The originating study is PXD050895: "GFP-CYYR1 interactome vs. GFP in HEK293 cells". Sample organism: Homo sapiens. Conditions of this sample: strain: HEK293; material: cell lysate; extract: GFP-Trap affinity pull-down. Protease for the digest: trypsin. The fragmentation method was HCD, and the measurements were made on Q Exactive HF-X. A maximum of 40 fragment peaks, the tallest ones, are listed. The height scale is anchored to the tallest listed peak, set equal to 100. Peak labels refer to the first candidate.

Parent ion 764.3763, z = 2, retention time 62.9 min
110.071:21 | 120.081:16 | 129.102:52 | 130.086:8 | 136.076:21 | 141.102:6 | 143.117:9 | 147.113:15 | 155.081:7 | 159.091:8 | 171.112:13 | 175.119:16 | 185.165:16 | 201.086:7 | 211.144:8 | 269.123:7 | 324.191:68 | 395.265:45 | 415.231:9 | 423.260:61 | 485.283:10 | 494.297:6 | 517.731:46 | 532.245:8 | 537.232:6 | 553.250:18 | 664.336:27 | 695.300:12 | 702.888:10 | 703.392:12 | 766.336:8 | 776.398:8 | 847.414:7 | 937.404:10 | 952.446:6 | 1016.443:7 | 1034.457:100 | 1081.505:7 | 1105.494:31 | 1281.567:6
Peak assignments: 147.113: y1, 537.232: y5, 695.300: y7, 766.336: y8, 937.404: y10, 1034.457: y11, 517.731: y11++, 1105.494: y12, 553.250: y12++, 324.191: b3, 423.260: b4, 494.297: b5, 129.102: y1-H2O, 130.086: y1-NH3, 1016.443: y11-H2O, 395.265: a4, 143.117: VA-CO internal, 155.081: PG internal, 171.112: VA internal, 269.123: PGN internal
Top candidate: (-17.03)-QVLVAPGNAGTACSEK
Match confidence: 99%
Error: -1.2 ppm; Matched intensity: 70%; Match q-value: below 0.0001; Species: Homo sapiens; Order taken from the database: Q1-L3, G7-N8, G10-T11, A12-E15